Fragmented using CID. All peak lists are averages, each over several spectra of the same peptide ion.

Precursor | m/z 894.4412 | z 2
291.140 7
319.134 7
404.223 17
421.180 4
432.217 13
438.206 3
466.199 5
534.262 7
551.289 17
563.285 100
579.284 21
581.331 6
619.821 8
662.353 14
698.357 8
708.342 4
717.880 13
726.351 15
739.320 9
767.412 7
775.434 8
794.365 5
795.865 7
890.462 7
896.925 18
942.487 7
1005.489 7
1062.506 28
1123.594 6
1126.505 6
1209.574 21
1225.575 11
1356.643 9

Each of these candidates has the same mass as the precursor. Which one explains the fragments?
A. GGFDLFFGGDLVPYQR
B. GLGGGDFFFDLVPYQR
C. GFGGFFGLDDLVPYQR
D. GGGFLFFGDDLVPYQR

D

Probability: 0.99
Fragment assignments:
291.14 a4
319.13 b4
404.22 a5
432.22 b5
551.29 a6
563.29 y4
579.28 b6
662.35 y5
698.36 a7
708.34 b7-H2O
726.35 b7
775.43 y6
890.46 y7
1005.49 y8
1062.51 y9
1126.51 b11
1209.57 y10
1225.58 b12
1356.64 y11